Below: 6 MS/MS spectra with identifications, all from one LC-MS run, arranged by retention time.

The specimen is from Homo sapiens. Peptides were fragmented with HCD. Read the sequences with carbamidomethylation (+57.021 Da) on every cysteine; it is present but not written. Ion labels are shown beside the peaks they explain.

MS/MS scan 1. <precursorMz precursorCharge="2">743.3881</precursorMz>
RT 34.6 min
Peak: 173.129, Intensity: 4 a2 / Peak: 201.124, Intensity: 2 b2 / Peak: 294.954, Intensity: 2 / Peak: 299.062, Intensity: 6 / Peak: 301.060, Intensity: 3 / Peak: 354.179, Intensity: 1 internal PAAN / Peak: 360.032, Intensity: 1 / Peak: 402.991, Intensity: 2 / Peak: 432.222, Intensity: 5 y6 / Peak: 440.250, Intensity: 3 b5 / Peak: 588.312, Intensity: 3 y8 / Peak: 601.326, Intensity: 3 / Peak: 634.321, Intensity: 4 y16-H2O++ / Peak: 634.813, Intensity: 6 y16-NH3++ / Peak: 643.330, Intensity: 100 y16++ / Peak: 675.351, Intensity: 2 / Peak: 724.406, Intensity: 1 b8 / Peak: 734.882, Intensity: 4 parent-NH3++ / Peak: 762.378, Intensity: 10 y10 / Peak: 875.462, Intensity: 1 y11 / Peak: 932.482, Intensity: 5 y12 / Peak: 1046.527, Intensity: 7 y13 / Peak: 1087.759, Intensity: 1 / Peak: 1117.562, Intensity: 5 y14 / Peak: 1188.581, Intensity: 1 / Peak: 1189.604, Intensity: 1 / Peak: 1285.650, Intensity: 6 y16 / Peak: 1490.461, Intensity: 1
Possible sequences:
  SLPAANGLSSGVGGGGGK, 0.99
Elemental formula: C61H104N20O23 | Monoisotopic mass: 1484.7583 Da | Bond coverage: 8 of 17 | Protein's organism: Homo sapiens

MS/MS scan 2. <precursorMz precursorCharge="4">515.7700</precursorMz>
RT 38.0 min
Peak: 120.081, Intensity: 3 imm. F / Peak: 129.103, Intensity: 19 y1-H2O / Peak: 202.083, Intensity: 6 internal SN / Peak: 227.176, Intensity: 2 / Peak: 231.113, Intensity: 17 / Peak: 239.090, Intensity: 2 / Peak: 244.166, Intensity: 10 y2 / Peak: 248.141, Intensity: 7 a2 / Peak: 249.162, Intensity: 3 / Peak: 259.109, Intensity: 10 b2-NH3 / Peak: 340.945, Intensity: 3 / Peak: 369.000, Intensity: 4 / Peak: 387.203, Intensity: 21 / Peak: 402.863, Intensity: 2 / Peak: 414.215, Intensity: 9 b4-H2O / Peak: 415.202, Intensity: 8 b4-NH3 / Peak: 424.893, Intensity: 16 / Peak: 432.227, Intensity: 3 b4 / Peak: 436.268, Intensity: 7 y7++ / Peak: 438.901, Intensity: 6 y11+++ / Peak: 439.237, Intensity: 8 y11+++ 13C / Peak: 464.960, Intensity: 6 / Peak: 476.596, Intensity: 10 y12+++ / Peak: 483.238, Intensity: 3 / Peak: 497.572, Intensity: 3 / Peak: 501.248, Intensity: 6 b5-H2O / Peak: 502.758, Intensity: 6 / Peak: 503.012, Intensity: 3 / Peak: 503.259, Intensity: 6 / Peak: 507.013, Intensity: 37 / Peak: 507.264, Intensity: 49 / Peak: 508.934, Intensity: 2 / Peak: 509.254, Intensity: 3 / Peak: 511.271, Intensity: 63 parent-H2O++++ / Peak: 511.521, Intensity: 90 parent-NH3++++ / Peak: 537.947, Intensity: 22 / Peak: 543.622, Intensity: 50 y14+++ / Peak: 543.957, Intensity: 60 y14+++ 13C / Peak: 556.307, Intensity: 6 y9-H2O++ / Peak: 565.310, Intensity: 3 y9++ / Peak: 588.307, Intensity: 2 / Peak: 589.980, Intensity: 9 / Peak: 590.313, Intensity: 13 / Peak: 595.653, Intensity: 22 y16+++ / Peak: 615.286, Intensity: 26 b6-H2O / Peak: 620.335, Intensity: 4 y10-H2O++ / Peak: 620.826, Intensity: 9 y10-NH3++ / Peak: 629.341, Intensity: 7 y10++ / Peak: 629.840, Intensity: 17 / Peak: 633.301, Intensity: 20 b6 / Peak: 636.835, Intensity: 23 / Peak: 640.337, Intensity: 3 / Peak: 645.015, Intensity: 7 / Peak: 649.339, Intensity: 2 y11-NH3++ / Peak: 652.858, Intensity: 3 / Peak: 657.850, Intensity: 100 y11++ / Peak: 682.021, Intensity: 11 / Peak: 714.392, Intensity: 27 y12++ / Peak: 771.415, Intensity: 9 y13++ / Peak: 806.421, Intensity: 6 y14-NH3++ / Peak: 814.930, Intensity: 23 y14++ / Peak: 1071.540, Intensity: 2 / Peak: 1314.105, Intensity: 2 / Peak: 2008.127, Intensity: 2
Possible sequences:
  QFGVSNLGQEEKKEELPK, 0.90
Elemental formula: C90H146N24O31 | Monoisotopic mass: 2059.0586 Da | Bond coverage: 9 of 17 | Protein's organism: Homo sapiens

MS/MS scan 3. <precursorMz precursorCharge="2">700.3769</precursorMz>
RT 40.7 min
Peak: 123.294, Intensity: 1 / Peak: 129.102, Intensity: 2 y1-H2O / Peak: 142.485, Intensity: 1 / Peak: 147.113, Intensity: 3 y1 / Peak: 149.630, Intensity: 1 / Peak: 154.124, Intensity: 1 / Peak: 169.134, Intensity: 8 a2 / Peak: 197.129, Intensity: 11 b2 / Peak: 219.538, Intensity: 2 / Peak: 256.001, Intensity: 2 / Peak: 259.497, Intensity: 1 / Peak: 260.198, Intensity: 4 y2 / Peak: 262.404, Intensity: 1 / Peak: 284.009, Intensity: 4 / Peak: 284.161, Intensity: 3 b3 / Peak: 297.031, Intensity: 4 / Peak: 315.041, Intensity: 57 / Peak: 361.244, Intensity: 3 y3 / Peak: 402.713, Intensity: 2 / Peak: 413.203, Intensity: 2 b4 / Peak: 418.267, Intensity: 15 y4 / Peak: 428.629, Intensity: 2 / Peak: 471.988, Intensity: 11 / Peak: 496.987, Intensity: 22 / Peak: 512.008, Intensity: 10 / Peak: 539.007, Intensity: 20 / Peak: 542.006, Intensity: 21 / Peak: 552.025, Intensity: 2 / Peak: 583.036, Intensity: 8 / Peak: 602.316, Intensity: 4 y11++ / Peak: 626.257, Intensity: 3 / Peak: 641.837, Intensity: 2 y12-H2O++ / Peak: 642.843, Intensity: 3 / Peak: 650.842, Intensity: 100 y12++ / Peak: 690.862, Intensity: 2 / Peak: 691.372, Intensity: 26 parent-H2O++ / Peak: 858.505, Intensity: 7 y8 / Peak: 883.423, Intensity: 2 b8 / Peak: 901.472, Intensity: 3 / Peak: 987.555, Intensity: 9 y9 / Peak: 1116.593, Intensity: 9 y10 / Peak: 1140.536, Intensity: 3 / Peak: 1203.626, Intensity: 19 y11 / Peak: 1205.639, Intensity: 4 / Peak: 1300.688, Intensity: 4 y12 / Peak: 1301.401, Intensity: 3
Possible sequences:
  VPSEENNLVGTLK, 0.99
Elemental formula: C60H102N16O22 | Monoisotopic mass: 1398.7355 Da | Bond coverage: 10 of 12 | Protein's organism: Homo sapiens

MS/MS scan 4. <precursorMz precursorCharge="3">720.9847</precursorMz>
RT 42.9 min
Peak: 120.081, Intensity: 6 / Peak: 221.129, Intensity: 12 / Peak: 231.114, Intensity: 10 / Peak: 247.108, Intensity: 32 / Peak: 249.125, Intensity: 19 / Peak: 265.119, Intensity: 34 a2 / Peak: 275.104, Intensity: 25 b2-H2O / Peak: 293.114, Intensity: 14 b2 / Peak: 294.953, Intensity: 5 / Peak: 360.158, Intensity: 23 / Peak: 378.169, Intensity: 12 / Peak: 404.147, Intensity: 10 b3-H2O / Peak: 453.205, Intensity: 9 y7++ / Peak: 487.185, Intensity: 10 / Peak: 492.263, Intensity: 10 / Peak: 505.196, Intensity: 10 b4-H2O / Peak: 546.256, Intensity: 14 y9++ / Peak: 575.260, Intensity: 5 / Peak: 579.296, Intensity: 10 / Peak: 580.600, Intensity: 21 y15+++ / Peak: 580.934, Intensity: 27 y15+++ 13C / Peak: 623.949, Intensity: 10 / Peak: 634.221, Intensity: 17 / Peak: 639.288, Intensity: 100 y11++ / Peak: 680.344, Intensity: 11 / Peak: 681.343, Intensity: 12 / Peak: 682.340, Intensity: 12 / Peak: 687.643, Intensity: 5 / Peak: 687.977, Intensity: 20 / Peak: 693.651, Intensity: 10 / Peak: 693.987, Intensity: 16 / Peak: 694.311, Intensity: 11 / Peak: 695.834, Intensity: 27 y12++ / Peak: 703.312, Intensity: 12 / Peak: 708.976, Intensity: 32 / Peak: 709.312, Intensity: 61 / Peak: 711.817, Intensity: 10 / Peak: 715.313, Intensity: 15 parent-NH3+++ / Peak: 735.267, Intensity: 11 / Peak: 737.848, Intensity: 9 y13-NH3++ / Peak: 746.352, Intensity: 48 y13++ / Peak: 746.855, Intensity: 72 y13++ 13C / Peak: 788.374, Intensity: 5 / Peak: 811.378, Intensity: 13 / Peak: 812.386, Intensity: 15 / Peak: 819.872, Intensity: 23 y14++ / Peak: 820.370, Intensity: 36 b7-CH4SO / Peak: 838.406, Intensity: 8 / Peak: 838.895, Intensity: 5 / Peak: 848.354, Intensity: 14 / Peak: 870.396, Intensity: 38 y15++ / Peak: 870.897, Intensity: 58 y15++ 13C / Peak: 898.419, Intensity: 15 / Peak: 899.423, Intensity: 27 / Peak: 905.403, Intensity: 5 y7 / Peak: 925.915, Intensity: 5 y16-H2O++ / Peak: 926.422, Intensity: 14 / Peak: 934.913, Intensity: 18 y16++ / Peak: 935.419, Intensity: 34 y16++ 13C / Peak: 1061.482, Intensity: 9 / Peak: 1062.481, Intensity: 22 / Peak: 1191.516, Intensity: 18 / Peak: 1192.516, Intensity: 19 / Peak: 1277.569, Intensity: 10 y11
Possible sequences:
  EYETM(ox)TIGESVHDDLYDK, 0.90
Elemental formula: C92H137N21O37S | Monoisotopic mass: 2159.9205 Da | Bond coverage: 8 of 17 | Protein's organism: Homo sapiens
Another precursor seems to contribute: FTEYSMTSSVMR [z=2] - b2 249.125, b3 378.169, y4 492.263, y5 579.296, y6 680.344, y7 811.378, y8 898.419, y9 1061.482

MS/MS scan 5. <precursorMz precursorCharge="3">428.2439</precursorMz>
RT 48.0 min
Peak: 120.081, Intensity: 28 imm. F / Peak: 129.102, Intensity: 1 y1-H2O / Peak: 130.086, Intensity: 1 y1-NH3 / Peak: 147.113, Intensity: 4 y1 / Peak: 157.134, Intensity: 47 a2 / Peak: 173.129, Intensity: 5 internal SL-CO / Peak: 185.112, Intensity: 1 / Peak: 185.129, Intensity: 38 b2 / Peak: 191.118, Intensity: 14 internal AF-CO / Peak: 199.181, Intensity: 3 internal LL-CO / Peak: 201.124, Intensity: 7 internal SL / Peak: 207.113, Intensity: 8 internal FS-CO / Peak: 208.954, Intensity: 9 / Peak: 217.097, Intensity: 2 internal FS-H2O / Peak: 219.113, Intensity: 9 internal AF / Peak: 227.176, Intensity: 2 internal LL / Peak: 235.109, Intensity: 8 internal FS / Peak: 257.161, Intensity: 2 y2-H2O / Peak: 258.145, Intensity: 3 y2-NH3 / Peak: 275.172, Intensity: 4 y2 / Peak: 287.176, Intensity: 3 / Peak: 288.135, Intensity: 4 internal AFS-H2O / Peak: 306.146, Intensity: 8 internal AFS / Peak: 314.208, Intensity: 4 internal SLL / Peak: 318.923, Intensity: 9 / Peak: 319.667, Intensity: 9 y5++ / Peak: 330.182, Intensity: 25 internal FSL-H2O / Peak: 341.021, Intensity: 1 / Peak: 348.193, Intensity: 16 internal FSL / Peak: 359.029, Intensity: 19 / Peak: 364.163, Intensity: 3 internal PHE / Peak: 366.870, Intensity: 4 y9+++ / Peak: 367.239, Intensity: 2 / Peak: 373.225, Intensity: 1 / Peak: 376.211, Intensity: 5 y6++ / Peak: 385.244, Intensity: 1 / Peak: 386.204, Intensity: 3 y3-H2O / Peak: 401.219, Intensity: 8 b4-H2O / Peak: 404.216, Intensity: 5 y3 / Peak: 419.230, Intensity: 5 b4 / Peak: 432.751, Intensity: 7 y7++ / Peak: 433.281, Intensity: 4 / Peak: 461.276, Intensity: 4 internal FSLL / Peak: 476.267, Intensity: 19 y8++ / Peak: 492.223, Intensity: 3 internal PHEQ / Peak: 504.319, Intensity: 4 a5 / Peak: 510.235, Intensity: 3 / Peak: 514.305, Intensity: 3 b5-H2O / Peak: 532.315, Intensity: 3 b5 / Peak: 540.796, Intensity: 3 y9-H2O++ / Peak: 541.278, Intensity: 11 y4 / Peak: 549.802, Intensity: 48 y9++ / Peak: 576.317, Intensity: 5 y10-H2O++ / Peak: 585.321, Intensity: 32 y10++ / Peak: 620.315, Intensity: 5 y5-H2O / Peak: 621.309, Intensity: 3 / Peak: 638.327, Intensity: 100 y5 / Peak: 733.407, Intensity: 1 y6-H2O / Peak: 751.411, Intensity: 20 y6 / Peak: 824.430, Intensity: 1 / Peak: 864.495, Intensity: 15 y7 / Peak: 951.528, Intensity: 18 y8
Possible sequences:
  IAFSLLPHEQK, 0.99
Elemental formula: C60H95N15O16 | Monoisotopic mass: 1281.7081 Da | Bond coverage: 10 of 10 | Protein's organism: Homo sapiens

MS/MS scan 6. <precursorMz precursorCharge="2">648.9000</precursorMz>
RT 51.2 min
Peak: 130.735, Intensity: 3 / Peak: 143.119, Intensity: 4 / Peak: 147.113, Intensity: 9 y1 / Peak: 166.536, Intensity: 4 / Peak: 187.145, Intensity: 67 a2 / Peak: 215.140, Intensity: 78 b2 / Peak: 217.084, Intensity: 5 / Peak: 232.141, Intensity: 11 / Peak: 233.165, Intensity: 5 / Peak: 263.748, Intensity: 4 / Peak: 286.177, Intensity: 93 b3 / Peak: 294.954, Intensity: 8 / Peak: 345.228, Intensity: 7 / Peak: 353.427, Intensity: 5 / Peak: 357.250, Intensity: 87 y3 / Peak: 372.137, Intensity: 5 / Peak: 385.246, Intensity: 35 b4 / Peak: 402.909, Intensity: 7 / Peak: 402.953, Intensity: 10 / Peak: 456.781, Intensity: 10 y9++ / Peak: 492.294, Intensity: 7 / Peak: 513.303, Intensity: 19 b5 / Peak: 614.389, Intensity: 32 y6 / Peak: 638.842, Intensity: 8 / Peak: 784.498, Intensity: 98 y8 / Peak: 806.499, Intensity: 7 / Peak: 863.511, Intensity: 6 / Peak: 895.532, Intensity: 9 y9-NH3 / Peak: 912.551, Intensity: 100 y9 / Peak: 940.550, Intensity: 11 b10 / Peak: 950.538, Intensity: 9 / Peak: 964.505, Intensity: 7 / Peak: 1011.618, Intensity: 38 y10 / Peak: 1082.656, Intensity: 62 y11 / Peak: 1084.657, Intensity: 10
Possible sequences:
  TLAVQGISGLPLK, 0.99
Elemental formula: C59H105N15O17 | Monoisotopic mass: 1295.7813 Da | Bond coverage: 7 of 12 | Protein's organism: Homo sapiens